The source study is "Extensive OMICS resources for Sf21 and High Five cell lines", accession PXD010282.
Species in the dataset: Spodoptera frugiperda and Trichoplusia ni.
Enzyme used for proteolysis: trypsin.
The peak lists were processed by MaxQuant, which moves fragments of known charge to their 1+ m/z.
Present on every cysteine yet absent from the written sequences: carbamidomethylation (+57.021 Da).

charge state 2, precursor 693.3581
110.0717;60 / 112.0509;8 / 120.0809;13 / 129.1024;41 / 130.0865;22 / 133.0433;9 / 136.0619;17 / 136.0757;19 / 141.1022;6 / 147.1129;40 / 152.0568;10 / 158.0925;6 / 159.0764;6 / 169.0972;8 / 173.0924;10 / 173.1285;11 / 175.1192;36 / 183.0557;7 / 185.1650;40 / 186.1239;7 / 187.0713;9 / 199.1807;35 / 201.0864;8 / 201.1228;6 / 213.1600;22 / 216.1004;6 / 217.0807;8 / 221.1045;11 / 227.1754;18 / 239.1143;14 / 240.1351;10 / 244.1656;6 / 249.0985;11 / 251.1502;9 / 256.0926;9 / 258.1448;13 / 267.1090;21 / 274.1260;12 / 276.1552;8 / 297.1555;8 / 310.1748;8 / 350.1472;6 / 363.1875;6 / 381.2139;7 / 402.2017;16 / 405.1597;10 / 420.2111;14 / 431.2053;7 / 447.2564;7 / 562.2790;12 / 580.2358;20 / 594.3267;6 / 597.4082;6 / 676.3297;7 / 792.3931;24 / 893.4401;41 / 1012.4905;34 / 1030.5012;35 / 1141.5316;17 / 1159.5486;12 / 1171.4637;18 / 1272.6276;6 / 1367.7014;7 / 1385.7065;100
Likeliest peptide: ILEHTVLCGSEK [secure, 99%]
Elemental formula: C59H100N16O20S | Calculated mass: 1384.7021 Da | Specificity: one end was not made by the enzyme
Fragment matches: 110.0717 (immonium H), 129.1024 (y1-H2O+), 130.0865 (y1-NH3+), 133.0433 (immonium C(cam)), 147.1129 (y1+), 173.1285 (TV-CO internal), 185.1650 (VL-CO internal), 199.1807 (a2+), 201.1228 (TV internal), 213.1600 (VL internal), 217.0807 (SE internal), 221.1045 (HT-H2O internal), 227.1754 (b2+), 239.1143 (HT internal), 249.0985 (EH-H2O internal), 258.1448 (y2-H2O+), 267.1090 (EH internal), 276.1552 (y2+), 363.1875 (y3+), 402.2017 (y4-H2O+), 420.2111 (y4+), 580.2358 (y5+), 594.3267 (b5+), 792.3931 (y7+), 893.4401 (y8+), 1012.4905 (y9-H2O+), 1030.5012 (y9+), 1141.5316 (y10-H2O+), 1159.5486 (y10+), 1272.6276 (y11+), 1385.7065 (precursor+)